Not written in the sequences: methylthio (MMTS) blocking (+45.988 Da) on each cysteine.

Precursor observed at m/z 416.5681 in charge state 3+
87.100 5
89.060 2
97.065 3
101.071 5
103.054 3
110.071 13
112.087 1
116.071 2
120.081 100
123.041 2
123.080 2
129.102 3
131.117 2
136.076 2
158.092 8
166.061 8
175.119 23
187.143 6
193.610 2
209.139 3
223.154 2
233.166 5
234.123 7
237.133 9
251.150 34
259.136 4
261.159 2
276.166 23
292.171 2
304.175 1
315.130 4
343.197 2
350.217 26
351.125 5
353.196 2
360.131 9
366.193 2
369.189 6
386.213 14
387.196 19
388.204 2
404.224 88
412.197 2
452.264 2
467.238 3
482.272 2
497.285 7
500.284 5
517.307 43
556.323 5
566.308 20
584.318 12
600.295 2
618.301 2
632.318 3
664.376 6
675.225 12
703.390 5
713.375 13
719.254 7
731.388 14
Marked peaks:
imm. Q: 101.071
imm. H: 110.071
imm. R-NH3: 112.087
imm. F: 120.081
y1-NH3: 158.092
y1: 175.119
y3-H2O++: 193.610
internal HV-CO: 209.139
a2: 223.154
internal FL-CO: 233.166
internal HV: 237.133
b2: 251.150
y2-NH3: 259.136
internal FL: 261.159
y2: 276.166
internal LQT: 343.197
b3: 350.217
b6++: 366.193
y3-H2O: 386.213
y3-NH3: 387.196
y3: 404.224
b4: 497.285
y4-NH3: 500.284
y4: 517.307
a5: 556.323
b5-H2O: 566.308
b5: 584.318
y5: 664.376
a6: 703.390
b6-H2O: 713.375
b6: 731.388
Match: IHVFSFLQTR, near certain, 99%
Modified residues: none; Formula: C59H90N16O14; Share of listed intensity explained: 82%; Cleavages seen: 8 of 9; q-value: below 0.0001; Protein match: Phosphatidylinositol-3-phosphatase SAC1 (SAC1, P32368); Protein's organism: Saccharomyces cerevisiae; Precursor neutral mass: 1246.682 Da; Residues whose order the peaks leave open: I1-H2

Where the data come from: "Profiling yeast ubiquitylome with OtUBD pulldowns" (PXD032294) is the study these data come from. The sample material stems from Saccharomyces cerevisiae. Proteins were digested with trypsin. Run on Q Exactive.